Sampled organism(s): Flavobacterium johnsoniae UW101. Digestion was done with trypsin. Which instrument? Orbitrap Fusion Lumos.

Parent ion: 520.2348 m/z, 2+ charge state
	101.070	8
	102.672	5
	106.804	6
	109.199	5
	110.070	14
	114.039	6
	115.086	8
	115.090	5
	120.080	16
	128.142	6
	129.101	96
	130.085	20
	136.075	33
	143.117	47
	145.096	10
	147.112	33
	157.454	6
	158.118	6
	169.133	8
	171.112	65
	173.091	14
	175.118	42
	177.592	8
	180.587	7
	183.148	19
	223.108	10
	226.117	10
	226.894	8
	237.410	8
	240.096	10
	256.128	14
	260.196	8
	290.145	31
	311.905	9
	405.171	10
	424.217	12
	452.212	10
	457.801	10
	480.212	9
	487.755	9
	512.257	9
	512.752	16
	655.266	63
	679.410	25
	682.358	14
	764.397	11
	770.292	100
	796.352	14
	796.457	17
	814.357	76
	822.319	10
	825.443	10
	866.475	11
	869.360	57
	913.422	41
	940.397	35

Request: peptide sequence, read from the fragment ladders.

In neutral form, the 2+ precursor at m/z 520.2348 has a mass of 1038.455 Da.

y series, read from the C-terminus, beginning at water plus a proton (19.018):
y1 175.118: +156.100 = R
y2 290.145: +115.027 = D
y3 405.171: +115.026 = D
y5 655.266: +250.095 = a gap that may be S + Y (this step gives no order)
y6 770.292: +115.026 = D
y7 869.360: +99.068 = V
y8 940.397: +71.037 = A
Final y -> MH+: 99.07 = V

These steps get as far as VAVD[gap 250.095]DDR, leaving the gaps open.

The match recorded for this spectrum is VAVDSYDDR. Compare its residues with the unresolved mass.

250.095: SY, 250.095 by calculation
Total: 1038.462 Da calculated, 1038.455 Da from the precursor.

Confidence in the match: 99%
Labelled peaks:
136.075  imm Y
143.117  a2
171.112  b2
175.118  y1
290.145  y2
405.171  y3
655.266  y5
770.292  y6
869.360  y7
940.397  y8